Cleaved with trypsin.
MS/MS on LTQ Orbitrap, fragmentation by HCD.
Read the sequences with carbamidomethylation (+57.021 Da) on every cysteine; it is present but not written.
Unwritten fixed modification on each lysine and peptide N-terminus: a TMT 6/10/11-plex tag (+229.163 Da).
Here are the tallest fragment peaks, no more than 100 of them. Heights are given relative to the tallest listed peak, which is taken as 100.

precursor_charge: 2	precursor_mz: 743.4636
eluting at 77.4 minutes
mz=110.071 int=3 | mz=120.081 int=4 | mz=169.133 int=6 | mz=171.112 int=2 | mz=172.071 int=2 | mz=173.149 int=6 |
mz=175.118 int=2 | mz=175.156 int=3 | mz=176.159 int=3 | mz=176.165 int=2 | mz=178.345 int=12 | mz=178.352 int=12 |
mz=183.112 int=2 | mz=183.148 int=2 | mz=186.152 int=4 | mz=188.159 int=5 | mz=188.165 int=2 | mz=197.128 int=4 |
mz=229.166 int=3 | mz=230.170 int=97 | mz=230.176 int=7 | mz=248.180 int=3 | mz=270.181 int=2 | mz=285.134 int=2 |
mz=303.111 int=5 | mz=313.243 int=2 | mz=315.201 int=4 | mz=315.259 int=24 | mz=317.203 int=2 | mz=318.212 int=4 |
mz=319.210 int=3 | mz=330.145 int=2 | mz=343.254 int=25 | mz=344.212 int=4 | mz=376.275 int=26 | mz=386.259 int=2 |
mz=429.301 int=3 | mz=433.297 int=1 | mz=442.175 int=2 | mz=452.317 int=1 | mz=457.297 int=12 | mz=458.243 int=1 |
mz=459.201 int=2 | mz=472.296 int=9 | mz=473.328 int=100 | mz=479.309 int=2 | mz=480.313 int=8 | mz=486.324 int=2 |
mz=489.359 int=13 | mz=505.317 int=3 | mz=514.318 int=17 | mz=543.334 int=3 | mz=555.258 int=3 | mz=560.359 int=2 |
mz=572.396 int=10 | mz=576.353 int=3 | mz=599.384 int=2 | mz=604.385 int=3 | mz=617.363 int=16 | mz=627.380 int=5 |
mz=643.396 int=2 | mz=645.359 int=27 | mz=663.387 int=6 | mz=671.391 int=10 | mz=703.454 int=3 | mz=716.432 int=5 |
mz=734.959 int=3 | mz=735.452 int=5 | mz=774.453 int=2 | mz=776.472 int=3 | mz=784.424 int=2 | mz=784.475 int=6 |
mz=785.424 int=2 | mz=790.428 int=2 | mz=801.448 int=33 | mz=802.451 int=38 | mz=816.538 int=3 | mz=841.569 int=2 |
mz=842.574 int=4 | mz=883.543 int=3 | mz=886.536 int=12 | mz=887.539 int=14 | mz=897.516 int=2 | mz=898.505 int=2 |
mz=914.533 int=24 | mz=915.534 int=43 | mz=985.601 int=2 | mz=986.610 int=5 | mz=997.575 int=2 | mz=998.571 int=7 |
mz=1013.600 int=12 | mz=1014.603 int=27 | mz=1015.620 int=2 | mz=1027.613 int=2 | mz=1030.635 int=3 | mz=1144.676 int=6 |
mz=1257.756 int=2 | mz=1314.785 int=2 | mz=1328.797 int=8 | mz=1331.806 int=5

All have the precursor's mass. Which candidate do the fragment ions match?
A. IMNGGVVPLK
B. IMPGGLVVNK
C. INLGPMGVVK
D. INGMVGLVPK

INGMVGLVPK, labeled D. Compare the matched b and y ions: 7 for A, 2 for B, 3 for C and 11 for D.

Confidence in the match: 0.99
Peak identities: 376.28 -> y1 +K | 473.33 -> y2 +P | 572.40 -> y3 +V | 841.57 -> y6 +VGL | 343.25 -> b1 +I | 457.30 -> b2 +N | 514.32 -> b3 +G | 645.36 -> b4 +M | 801.45 -> b6 +VG | 914.53 -> b7 +L | 1013.60 -> b8 +V | 784.42 -> b6-NH3 | 315.26 -> a1 | 429.30 -> a2 | 486.32 -> a3 | 617.36 -> a4 | 886.54 -> a7 | 985.60 -> a8 | 270.18 -> int(VGL) | 303.11 -> int(NGM) | 230.17 -> whole tag
Another precursor seems to contribute: LEAQLVDLK [z=2] - 472.30 -> b2 | 489.36 -> y2 | 543.33 -> b3 | 604.39 -> y3 | 671.39 -> b4 | 703.45 -> y4 | 784.48 -> b5 | 816.54 -> y5 | 883.54 -> b6 | 998.57 -> b7 | 1144.68 -> y8